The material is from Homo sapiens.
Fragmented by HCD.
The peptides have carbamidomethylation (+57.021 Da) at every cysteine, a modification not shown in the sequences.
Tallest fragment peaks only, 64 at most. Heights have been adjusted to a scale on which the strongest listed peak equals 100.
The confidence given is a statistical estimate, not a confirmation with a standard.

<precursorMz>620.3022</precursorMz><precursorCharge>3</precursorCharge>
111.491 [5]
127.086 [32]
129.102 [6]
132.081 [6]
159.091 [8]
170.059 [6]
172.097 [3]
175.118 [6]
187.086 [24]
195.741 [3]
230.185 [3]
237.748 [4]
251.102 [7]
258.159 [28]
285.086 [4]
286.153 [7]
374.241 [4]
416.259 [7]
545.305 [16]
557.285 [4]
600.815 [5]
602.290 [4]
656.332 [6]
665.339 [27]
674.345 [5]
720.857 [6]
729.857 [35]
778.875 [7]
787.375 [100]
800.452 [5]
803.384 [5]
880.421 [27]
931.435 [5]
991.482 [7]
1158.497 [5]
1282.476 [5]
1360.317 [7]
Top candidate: VWDEERIQEEELQR (confidence 0.99)
Mods: none; Chemical formula: C79H123N23O29; Monoisotopic mass: 1857.8857 Da; Share of listed intensity explained: 68%; Cleavages seen: 12 of 13; Measured neutral mass: 1857.885 Da; Order not shown by the fragments: R6-I7
Fragment matches: 159.091 [immonium W], 175.118 [y1], 258.159 [a2], 286.153 [b2], 416.259 [y3], 545.305 [y4], 600.815 [y9 2+], 656.332 [y5-H2O], 665.339 [y10 2+], 674.345 [y5], 720.857 [y11-H2O 2+], 729.857 [y11 2+], 778.875 [b12 2+], 787.375 [y12 2+], 803.384 [y6], 880.421 [y13 2+], 931.435 [y7]